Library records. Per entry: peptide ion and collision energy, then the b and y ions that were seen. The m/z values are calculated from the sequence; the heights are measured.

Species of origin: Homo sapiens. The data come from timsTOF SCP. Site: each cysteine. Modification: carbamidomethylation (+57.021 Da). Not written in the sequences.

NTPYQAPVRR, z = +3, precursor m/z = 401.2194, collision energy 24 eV
264.174 | 11 [y4²⁺]
299.693 | 28 [y5²⁺]
331.220 | 24 [y2]
363.722 | 6 [y6²⁺]
430.288 | 10 [y3]
445.254 | 73 [y7²⁺]
493.780 | 100 [y8²⁺]
527.341 | 28 [y4]
544.304 | 30 [y9²⁺]
598.378 | 10 [y5]
726.437 | 27 [y6]
889.500 | 20 [y7]

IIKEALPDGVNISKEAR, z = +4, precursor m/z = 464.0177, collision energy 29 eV
246.156 | 59 [y2]
375.199 | 40 [y3]
409.230 | 42 [y7²⁺]
484.313 | 13 [b4]
503.294 | 24 [y4]
544.788 | 62 [y10²⁺]
555.350 | 17 [b5]
590.326 | 36 [y5]
593.315 | 60 [y11²⁺]
703.410 | 50 [y6]
817.453 | 100 [y7]
973.543 | 23 [y9]
1088.569 | 23 [y10]

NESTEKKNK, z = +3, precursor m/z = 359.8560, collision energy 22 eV
389.251 | 52 [y3]
409.206 | 47 [b7²⁺]
432.173 | 100 [b4]
482.259 | 56 [y8²⁺]
517.346 | 56 [y4]
561.215 | 35 [b5]

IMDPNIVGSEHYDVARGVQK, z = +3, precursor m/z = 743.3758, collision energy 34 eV
245.132 | 100 [b2]
275.171 | 57 [y2]
360.159 | 69 [b3]
431.261 | 26 [y4]
436.751 | 72 [y8²⁺]
571.254 | 20 [b5]
586.812 | 56 [y10²⁺]
587.362 | 66 [y5]
658.399 | 22 [y6]
684.339 | 44 [b6]
694.849 | 65 [y12²⁺]
723.360 | 55 [y13²⁺]
757.468 | 62 [y7]
772.894 | 95 [y14²⁺]
829.436 | 70 [y15²⁺]
872.495 | 38 [y8]
886.458 | 37 [y16²⁺]
927.944 | 71 [b17²⁺]
934.984 | 54 [y17²⁺]
992.498 | 25 [y18²⁺]
1035.558 | 16 [y9]
1058.018 | 49 [y19²⁺]

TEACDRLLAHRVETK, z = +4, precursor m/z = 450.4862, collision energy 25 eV
248.160 | 43 [y2]
476.271 | 90 [y4]
477.280 | 67 [y8²⁺]
611.873 | 31 [y10²⁺]
632.373 | 49 [y5]
662.333 | 82 [b11²⁺]
711.867 | 72 [b12²⁺]
749.401 | 100 [y12²⁺]
769.432 | 66 [y6]
776.388 | 92 [b13²⁺]
784.920 | 67 [y13²⁺]
840.469 | 20 [y7]
849.441 | 55 [y14²⁺]

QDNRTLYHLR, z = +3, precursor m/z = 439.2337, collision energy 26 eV
213.135 | 62 [y3²⁺]
288.203 | 43 [y2]
308.146 | 60 [b5²⁺]
351.208 | 65 [y5²⁺]
425.262 | 79 [y3]
536.804 | 39 [y8²⁺]
571.291 | 20 [b9²⁺]
588.325 | 84 [y4]
594.318 | 100 [y9²⁺]
615.284 | 54 [b5]
701.409 | 35 [y5]
728.369 | 77 [b6]
802.457 | 45 [y6]

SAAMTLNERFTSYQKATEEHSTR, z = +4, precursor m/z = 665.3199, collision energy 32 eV
230.114 | 54 [b3]
315.154 | 66 [y5²⁺]
361.154 | 32 [b4]
363.199 | 43 [y3]
430.199 | 69 [y7²⁺]
462.202 | 15 [b5]
465.717 | 59 [y8²⁺]
500.258 | 100 [y4]
529.765 | 28 [y9²⁺]
593.794 | 31 [y10²⁺]
611.798 | 46 [b11²⁺]
629.300 | 46 [y5]
675.326 | 61 [y11²⁺]
689.329 | 6 [b7]
718.842 | 37 [y12²⁺]
758.343 | 13 [y6]
769.366 | 59 [y13²⁺]
842.900 | 49 [y14²⁺]
859.390 | 70 [y7]
920.950 | 17 [y15²⁺]
930.428 | 76 [y8]
985.472 | 44 [y16²⁺]
1058.522 | 47 [y9]
1121.541 | 6 [b10]
1149.559 | 15 [y19²⁺]
1186.581 | 33 [y10]